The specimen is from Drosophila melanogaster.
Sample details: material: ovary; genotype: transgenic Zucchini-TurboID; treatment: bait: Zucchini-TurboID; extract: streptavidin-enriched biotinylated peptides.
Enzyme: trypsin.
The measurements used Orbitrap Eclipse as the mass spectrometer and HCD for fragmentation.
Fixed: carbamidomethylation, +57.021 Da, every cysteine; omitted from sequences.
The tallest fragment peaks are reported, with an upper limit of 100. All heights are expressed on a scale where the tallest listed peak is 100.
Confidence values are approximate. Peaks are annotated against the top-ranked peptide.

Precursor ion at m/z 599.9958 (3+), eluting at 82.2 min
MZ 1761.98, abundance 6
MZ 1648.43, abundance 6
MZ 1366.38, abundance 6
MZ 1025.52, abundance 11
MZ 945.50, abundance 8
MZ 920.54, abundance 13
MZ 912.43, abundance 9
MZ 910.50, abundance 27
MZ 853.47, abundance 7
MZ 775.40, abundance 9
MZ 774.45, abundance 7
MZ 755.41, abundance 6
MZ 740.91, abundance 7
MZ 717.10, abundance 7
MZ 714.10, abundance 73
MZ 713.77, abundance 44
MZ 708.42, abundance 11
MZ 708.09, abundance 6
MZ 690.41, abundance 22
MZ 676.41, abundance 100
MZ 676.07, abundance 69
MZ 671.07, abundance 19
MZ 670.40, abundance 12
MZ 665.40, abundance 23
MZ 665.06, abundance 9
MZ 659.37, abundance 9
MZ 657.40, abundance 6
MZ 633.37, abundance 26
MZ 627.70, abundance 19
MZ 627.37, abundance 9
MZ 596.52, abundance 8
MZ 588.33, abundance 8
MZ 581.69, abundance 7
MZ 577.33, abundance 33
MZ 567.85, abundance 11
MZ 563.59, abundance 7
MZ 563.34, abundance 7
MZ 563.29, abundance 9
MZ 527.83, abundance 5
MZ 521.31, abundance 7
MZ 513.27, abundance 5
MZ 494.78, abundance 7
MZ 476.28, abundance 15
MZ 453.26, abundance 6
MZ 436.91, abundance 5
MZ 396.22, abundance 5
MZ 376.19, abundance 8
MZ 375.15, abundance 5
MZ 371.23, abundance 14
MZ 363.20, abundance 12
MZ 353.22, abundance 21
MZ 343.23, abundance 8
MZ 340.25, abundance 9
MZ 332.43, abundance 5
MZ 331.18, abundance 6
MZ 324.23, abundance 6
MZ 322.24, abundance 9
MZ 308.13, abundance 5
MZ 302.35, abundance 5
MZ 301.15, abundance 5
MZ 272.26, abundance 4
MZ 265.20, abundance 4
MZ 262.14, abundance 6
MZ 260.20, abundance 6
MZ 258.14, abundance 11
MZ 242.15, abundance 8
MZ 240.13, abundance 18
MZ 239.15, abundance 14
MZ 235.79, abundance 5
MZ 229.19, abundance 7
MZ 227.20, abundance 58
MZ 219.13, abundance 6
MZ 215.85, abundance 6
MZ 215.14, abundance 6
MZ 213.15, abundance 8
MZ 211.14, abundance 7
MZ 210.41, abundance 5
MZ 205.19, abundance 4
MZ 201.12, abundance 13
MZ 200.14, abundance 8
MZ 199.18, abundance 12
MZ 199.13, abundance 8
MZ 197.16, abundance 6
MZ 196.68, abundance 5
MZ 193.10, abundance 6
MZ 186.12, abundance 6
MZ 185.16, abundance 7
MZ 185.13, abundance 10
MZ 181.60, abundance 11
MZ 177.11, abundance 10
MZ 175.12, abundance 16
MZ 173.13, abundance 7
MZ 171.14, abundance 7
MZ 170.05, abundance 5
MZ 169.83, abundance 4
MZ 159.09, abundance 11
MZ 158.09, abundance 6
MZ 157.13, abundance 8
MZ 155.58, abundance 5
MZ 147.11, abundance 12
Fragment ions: [(175.12, "y1"), (363.20, "y3"), (476.28, "y4"), (577.33, "y5"), (690.41, "y6"), (853.47, "y7"), (910.50, "y8"), (301.15, "b3"), (775.40, "b7"), (945.50, "b9"), (158.09, "y1-NH3"), (740.91, "y13-NH3²⁺")]
Best hit: TAQFVDLLGYLTLSTR, probability 90%
Elemental formula: C82H132N20O25
Error: -0.9 ppm
Explained intensity: 14%
Bond coverage: 9 of 15
Protein match: Protein purity of essence (poe, Q9VLT5)
Protein positions: 3598-3613
Species: Drosophila melanogaster